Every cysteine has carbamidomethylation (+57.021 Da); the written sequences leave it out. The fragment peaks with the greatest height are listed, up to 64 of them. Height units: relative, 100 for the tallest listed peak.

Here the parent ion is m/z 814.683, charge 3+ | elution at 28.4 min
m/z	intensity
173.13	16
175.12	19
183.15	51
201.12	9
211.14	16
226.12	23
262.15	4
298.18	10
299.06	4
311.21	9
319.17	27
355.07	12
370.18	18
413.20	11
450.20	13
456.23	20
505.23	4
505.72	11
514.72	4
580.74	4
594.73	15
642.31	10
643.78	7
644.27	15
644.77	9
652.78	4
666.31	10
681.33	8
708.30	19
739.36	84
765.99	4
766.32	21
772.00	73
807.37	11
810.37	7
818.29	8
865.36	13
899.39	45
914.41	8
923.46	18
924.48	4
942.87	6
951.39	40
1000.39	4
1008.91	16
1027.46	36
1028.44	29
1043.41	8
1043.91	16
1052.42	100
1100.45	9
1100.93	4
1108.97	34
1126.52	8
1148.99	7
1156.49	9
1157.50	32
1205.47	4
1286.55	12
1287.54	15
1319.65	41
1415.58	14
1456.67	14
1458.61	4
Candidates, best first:
* GAPLSDGDRDGDCVQCPWHGSR (confident)
Modified residues: only the fixed ones
Calculated mass: 2441.0237 Da
Species: Frankia alni
Precursor neutral mass: 2441.027 Da
Peak annotations: 1052.42: y18++ | 739.36: y6 | 772.00: y20+++ | 183.15: internal PL-CO | 899.39: y7 | 951.39: y16++ | 1027.46: y8 | 1108.97: y19++ | 1157.50: y20++ | 319.17: y3 | 226.12: b3 | 456.23: y4 | 708.30: b14++ | 175.12: y1 | 370.18: y6++ | 1008.91: y17++ | 211.14: internal PL | 1043.91: y18-NH3++ | 173.13: internal LS-CO | 1415.58: b14 | 865.36: y14++ | 450.20: y7++ | 1286.55: y10 | 505.72: y8-NH3++ | 413.20: internal PLSD | 642.31: y5 | 298.18: internal PLS | 201.12: internal LS | 1156.49: b12 | 1100.45: y19-NH3++ | 1043.41: y18-H2O++ | 1126.52: y9 | 643.78: y10++ | 1148.99: y20-NH3++ | 942.87: y16-NH3++ | 505.23: y8-H2O++ | 262.15: y2 | 1458.61: y12 | 1000.39: y17-NH3++

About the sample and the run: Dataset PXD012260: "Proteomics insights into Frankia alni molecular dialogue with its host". Sample source (organism): Frankia alni ACN14a. Sample details: strain: ACN14a. Proteins were cut into peptides with trypsin. What were the spectra measured on? Q Exactive.